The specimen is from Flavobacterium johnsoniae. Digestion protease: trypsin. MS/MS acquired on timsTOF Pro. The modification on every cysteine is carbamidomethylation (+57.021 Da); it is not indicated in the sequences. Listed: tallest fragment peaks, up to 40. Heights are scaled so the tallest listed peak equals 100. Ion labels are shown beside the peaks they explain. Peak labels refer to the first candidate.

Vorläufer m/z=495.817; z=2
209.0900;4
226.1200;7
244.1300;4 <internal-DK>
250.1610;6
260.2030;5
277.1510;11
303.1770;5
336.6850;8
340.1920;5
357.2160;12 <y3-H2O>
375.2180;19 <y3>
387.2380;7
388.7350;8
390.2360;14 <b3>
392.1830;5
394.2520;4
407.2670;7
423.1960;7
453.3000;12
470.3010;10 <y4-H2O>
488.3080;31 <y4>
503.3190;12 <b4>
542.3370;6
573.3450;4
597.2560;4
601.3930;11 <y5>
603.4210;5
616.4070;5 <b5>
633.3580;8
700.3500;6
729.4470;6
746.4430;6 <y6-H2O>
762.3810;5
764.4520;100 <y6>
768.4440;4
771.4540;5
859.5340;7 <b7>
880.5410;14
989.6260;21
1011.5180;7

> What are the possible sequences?
ILYILDKI (99%)

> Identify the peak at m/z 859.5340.
m/z 859.5340: b7, the first 7 residues (ILYILDK), charge 1+.

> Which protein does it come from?
Predicted ATPase (SAMN05444388_103118, A0A1M5KL26), residues 177 to 184 (shared; other genes: 1).

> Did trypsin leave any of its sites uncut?
1, located after K7.